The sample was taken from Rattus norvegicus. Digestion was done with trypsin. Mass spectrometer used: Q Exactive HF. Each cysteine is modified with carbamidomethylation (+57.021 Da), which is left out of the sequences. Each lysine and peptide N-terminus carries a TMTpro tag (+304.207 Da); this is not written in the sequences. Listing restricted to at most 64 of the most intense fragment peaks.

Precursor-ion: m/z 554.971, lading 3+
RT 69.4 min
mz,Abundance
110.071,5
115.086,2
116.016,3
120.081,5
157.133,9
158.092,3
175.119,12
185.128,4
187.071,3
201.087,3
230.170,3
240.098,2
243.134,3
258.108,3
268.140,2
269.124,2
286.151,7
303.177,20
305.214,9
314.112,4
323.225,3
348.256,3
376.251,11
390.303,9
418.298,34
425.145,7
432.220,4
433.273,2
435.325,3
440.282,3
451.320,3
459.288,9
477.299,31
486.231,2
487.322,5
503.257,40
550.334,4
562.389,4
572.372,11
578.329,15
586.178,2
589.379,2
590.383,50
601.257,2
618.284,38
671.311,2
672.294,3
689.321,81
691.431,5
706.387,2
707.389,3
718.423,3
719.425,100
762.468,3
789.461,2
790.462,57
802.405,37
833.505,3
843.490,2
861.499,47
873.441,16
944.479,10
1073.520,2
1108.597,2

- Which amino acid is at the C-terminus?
  Arginine, written R.

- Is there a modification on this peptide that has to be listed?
  No modification to report.

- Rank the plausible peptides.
  ATLEAAIADAEQR [almost certain]

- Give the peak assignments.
  y1 +R (175.119), y2 +Q (303.177), y3 +E (432.220), y4 +A (503.257), y5 +D (618.284), y6 +A (689.321), y7 +I (802.405), y8 +A (873.441), y9 +A (944.479), y10 +E (1073.520), b1 +A (376.251), b2 +T (477.299), b3 +L (590.383), b4 +E (719.425), b5 +A (790.462), b6 +A (861.499), y1-17 (158.092), y2-17 (286.151), y4-17 (486.231), y5-17 (601.257), y6-18 (671.311), y6-17 (672.294), b2-18 (459.288), b3-18 (572.372), b6-18 (843.490), a1 (348.256), a3 (562.389), a4 (691.431), a5 (762.468), a6 (833.505), AI-28 internal (157.133), AI internal (185.128), AD internal (187.071), EA internal (201.087), EQ-18 internal (240.098), LE internal (243.134), EQ internal (258.108), intact tag (305.214)

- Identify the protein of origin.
  Keratin, type II cytoskeletal 8 (Krt8, Q10758), residues 329 to 341 (not unique: other genes encoding it, 1).

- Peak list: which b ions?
  b1, b2, b3, b4, b5 and b6.

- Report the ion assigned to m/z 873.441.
  The ion y8 accounts for m/z 873.441: the last 8 residues (AIADAEQR), charge 1+.

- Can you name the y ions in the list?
  y1, y2, y3, y4, y5, y6, y7, y8, y9 and y10.